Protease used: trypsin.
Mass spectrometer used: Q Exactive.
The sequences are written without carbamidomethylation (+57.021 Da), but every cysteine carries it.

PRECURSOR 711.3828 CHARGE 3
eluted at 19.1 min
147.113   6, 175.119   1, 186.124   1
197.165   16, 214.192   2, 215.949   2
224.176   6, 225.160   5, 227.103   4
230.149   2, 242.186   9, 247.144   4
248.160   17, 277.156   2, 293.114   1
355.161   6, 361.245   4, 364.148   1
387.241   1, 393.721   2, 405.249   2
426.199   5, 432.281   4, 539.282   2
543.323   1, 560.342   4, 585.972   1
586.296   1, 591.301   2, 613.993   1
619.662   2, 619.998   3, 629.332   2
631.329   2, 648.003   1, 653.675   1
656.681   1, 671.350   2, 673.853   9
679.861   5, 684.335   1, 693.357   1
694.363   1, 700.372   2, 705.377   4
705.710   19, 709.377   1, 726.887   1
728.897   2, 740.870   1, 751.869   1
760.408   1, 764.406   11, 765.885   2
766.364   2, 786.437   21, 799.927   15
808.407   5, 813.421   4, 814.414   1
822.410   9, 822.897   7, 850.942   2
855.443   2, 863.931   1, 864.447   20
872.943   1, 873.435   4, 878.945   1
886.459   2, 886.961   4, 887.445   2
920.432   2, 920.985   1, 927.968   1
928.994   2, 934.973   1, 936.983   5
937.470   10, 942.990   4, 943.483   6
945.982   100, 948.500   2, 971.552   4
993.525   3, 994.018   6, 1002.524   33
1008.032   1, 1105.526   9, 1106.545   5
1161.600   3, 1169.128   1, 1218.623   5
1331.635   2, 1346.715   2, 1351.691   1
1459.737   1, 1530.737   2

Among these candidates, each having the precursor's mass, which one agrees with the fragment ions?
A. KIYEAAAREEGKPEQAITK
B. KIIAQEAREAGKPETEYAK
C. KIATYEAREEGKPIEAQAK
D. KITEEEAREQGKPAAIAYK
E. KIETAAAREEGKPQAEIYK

The peptide is KIYEAAAREEGKPEQAITK (A). Matches among the b and y ions: 24 for A, 5 for B, 5 for C, 6 for D and 7 for E.

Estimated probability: 0.99
Ion assignments: y1 (147.113) | y2 (248.160) | y3 (361.245) | y4 (432.281) | y5 (560.342) | y7 (786.437) | y7^2 (393.721) | y9 (971.552) | y13^2 (728.897) | y14^2 (764.406) | y15^2 (799.927) | y16^2 (864.447) | y17^2 (945.982) | y18^2 (1002.524) | b2 (242.186) | b3 (405.249) | b10 (1161.600) | b11 (1218.623) | b12 (1346.715) | b12^2 (673.853) | b15^2 (850.942) | b16^2 (886.459) | b17^2 (942.990) | b18^2 (993.525) | y2-H2O (230.149) | y5-NH3 (543.323) | y16-H2O^2 (855.443) | y17-H2O^2 (936.983) | y17-NH3^2 (937.470) | y18-NH3^2 (994.018) | b2-H2O (224.176) | b2-NH3 (225.160) | b3-H2O (387.241) | a2 (214.192) | precursor-H2O^3 (705.377) | precursor-NH3^3 (705.710) | internal GK (186.124) | internal PE (227.103) | internal IY (277.156) | internal YE (293.114) | internal PEQ (355.161) | internal YEA (364.148) | internal PEQA (426.199) | internal PEQAI (539.282) | b16^2+i (886.961) | b17^2+i (943.483)